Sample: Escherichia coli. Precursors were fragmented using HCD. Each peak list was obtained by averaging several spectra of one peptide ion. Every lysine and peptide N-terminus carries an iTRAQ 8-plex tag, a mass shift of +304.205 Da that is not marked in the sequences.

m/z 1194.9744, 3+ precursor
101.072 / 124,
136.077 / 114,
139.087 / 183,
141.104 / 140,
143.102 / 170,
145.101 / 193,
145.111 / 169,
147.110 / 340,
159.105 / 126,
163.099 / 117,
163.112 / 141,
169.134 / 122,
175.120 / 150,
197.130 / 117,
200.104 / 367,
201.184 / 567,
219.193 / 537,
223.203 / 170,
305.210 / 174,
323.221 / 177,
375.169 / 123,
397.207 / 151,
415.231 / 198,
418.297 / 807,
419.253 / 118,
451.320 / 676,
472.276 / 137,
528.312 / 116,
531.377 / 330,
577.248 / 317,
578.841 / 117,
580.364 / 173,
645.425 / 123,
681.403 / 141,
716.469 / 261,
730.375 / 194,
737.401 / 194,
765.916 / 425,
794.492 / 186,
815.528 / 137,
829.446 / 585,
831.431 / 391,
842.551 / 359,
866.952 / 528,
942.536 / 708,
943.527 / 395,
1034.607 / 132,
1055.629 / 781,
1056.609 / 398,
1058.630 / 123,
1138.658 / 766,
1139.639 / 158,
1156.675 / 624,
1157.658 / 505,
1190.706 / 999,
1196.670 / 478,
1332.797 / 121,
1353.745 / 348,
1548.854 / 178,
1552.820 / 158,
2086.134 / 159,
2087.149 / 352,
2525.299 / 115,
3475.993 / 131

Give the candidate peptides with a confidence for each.
NSHSVIITPGYGMAVAQAQYPVAEITEK
ID confidence: near certain, 99%
Alternative assignments: none

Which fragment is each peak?
101.07 is imm. Q, 136.08 is imm. Y, 169.13 is PV-CO internal, 197.13 is PV internal, 200.10 is AQ internal, 305.21 is cleaved tag, 375.17 is PGYG internal, 397.21 is PVAE internal, 415.23 is b5^2+, 419.25 is b1, 451.32 is y1, 528.31 is b7^2+, 577.25 is PGYGMA internal, 578.84 is b8^2+, 580.36 is y2, 681.40 is y3, 730.38 is b4, 737.40 is b11^2+, 765.92 is b12^2+, 794.49 is y4, 829.45 is b5, 831.43 is b13^2+, 866.95 is b14^2+, 942.54 is b6, 943.53 is b6 13C, 1055.63 is b7, 1138.66 is b8-H2O, 1139.64 is b8-NH3, 1156.68 is b8, 1190.71 is y8, 1353.75 is y9, 1552.82 is y11

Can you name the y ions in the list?
y1, y2, y3, y4, y8, y9 and y11.

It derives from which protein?
NAD(P) transhydrogenase subunit beta (pntB, P0AB67), residues 305 to 332.

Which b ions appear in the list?
b1, b4, b5, b6, b7, b8, b11, b12, b13 and b14.

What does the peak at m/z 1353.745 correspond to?
Ion: y9. m/z: 1353.745. Corresponds to the last 9 residues (YPVAEITEK), charge 1+.